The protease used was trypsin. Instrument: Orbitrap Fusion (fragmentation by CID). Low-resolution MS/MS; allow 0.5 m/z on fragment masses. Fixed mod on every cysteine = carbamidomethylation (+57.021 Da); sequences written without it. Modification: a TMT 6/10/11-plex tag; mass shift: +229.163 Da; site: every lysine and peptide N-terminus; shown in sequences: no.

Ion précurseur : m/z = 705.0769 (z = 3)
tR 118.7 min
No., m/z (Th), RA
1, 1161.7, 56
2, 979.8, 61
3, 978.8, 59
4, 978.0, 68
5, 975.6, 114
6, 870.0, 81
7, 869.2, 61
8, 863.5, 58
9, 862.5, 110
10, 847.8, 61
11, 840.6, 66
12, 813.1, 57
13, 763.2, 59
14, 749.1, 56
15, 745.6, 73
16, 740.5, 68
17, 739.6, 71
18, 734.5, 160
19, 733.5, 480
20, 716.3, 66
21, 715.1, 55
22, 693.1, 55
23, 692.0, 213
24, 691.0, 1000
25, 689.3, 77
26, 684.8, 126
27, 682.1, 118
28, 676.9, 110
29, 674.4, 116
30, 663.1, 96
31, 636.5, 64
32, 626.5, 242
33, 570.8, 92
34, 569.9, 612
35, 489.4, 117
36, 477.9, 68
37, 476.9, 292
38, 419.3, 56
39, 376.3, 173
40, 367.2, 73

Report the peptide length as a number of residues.
Residue count: 12.

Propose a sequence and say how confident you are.
KYSDADIEPFLK - confident

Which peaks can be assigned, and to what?
y4^2+	367.2
y1	376.3
b3^2+	419.3
b4^2+	476.9
y2	489.4
b6^2+	569.9
b7^2+	626.5
y3	636.5
b8-H2O^2+ or y10^2+	682.1
b8^2+	691.0
y4	733.5
y4 13C	734.5
b9^2+	739.6
b10^2+	813.1
y5	862.5
y5 13C	863.5
y6	975.6
y8	1161.7

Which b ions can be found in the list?
b3, b4, b6, b7, b8, b9 and b10.